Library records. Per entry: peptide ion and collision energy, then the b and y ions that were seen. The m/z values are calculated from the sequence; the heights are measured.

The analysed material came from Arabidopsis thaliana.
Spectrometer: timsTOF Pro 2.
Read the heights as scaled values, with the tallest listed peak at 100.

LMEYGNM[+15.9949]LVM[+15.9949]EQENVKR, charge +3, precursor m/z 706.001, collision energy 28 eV
374.1744	71	b3
537.2377	42	b4
594.2592	58	b5
773.4265	61	y6
790.3820	100	y13²⁺
871.9136	68	y14²⁺
936.4349	95	y15²⁺
1001.9552	62	y16²⁺
1049.5044	35	y8

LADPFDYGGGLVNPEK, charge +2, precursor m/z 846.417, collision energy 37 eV
300.1554	41	b3
373.2082	100	y3
487.2511	95	y4
544.2766	57	b5
586.3195	52	y5
659.3035	41	b6
699.4036	18	y6
756.4250	73	y7
813.4465	37	y8
822.3668	33	b7
870.4680	58	y9
879.3883	24	b8
993.4312	57	b10
1033.5312	79	y10
1106.5153	35	b11
1148.5582	55	y11
1392.6794	30	y13
1507.7063	18	y14

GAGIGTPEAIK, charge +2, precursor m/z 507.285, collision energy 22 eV
260.1969	48	y2
557.3293	49	y5
658.3770	66	y6
715.3985	100	y7
867.4570	61	b10
885.5040	17	y9

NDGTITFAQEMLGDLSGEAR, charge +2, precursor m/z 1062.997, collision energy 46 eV
287.0986	60	b3
375.1987	75	y3
432.2201	62	y4
501.2303	54	b5
519.2521	56	y5
602.2780	78	b6
632.3362	55	y6
747.3632	38	y7
749.3464	64	b7
804.3846	55	y8
820.3835	38	b8
917.4687	31	y9
948.4421	27	b9
1048.5092	55	y10
1077.4847	100	b10
1177.5518	33	y11
1305.6104	35	y12
1376.6475	34	y13
1378.6307	52	b13
1523.7158	31	y14
1624.7635	36	y15

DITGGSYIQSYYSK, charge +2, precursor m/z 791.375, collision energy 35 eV
387.1874	88	b4
397.2082	44	y3
531.2409	28	b6
560.2715	98	y4
647.3035	70	y5
694.3043	25	b7
775.3621	88	y6
888.4462	93	y7
1022.4789	11	b10
1051.5095	90	y8
1252.5845	100	y11
1353.6321	10	y12

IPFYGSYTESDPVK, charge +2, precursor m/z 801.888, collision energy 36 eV
343.2340	61	y3
358.2125	100	b3
458.2609	36	y4
521.2758	36	b4
578.2973	66	b5
665.3293	43	b6
674.3356	25	y6
775.3832	44	y7
828.3926	74	b7
929.4404	14	b8
938.4465	36	y8
1082.5000	32	y10
1245.5634	43	y11
1260.5419	54	b11
1392.6318	12	y12
1456.6631	49	b13

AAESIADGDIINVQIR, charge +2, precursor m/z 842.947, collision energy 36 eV
359.1561	48	b4
416.2616	43	y3
472.2402	100	b5
515.3300	37	y4
543.2773	45	b6
629.3729	82	y5
658.3043	51	b7
742.4570	49	y6
830.3527	51	b9
855.5411	36	y7
943.4367	39	b10
970.5680	52	y8
1027.5895	58	y9
1056.5208	40	b11
1142.6165	29	y10
1170.5637	43	b12
1213.6536	38	y11
1397.6907	59	b14

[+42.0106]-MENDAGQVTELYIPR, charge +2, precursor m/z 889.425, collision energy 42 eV
272.1717	33	y2
303.1009	19	b2
385.2558	100	y3
532.1708	48	b4
548.3191	43	y4
603.2079	78	b5
660.2294	79	b6
661.4032	41	y5
788.2880	51	b7
790.4457	26	y6
887.3564	46	b8
891.4935	85	y7
988.4041	51	b9
990.5619	46	y8
1117.4467	32	b10
1118.6205	25	y9
1175.6418	31	y10
1230.5306	21	b11
1246.6790	37	y11
1361.7059	19	y12

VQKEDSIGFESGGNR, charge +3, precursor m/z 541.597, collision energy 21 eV
383.6776	77	y7²⁺
403.2048	11	y4
485.2718	63	b4
490.2368	70	y5
502.7560	46	b9²⁺
567.2773	57	b10²⁺
619.2794	23	y6
687.3308	100	b6
698.3286	60	y13²⁺
800.4149	49	b7
823.3693	52	y8
857.4363	88	b8

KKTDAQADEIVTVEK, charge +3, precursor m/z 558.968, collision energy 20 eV
429.7194	62	b8²⁺
476.2715	66	y4
550.7828	94	b10²⁺
575.3399	56	y5
600.3170	88	b11²⁺
817.4666	45	y7
858.4316	100	b8
932.4935	61	y8
987.4742	49	b9
1003.5306	87	y9